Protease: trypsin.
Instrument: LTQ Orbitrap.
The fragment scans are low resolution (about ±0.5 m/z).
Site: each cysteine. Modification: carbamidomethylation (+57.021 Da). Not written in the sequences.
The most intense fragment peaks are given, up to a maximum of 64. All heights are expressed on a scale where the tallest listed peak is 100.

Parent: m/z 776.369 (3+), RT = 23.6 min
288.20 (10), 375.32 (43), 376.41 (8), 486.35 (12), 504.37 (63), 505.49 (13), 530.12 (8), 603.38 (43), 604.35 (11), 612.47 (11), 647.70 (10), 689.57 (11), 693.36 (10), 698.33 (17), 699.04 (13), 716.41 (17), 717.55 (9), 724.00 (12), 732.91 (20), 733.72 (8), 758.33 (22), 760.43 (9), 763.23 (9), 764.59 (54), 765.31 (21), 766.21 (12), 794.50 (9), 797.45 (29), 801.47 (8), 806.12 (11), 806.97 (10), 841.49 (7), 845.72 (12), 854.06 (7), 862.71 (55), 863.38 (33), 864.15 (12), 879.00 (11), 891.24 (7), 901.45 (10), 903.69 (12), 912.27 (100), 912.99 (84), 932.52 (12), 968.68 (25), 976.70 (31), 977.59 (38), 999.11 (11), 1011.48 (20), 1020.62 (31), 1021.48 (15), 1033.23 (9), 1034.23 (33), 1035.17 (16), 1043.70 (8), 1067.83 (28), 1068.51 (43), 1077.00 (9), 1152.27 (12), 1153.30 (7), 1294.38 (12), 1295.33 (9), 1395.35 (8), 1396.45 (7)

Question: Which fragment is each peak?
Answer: 288.20 -> y2; 375.32 -> y3; 504.37 -> y4; 603.38 -> y5; 716.41 -> y6; 845.72 -> y7; 932.52 -> y8; 530.12 -> b5; 693.36 -> b6; 794.50 -> b7; 612.47 -> b12 2+; 647.70 -> b13 2+; 862.71 -> b17 2+; 912.27 -> b18 2+; 976.70 -> b19 2+; 1020.62 -> b20 2+; 1077.00 -> b21 2+; 486.35 -> y4-H2O; 1034.23 -> y20-H2O 2+; 689.57 -> b14-H2O 2+; 732.91 -> b15-H2O 2+; 797.45 -> b16-H2O 2+; 854.06 -> b17-H2O 2+; 903.69 -> b18-H2O 2+; 1011.48 -> b20-H2O 2+; 698.33 -> b14 2+ or y6-H2O; 376.41 -> y3 isotope; 505.49 -> y4 isotope; 604.35 -> y5 isotope; 717.55 -> y6 isotope

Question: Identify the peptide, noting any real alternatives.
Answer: LEATDYTDGGEAATSELVESLR (almost certain, 99%)